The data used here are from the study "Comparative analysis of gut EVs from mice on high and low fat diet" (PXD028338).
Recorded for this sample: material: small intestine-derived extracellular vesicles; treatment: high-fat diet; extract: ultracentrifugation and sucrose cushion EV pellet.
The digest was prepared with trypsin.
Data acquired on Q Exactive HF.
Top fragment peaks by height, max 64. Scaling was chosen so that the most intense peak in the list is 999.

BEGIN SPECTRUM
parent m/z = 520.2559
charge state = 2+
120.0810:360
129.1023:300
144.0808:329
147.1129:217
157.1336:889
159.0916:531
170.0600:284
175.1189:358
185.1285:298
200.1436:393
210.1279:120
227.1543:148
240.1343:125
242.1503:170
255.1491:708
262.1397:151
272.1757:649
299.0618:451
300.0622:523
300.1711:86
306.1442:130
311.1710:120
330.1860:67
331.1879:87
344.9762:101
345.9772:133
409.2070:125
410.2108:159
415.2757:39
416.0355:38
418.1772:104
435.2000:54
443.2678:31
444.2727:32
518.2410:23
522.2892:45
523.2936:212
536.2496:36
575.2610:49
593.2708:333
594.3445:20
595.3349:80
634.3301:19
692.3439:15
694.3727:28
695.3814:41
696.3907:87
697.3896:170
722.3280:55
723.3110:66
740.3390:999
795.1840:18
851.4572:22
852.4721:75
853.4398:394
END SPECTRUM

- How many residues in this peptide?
  It has 8 residues.

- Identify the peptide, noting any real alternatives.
  WLFGTMER (confidence 99%)

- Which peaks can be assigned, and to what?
  imm F 120.0810 | imm W 159.0916 | y1 175.1189 | a2 272.1757 | b2 300.1711 | internal-FGT 306.1442 | y3-NH3 418.1772 | y3 435.2000 | y4-H2O 518.2410 | y4 536.2496 | y5-H2O 575.2610 | y5 593.2708 | y6-H2O 722.3280 | y6-NH3 723.3110 | y6 740.3390

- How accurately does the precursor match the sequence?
  The m/z should be 520.2551 in theory, so the error is +1.5 ppm.

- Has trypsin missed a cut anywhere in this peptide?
  None.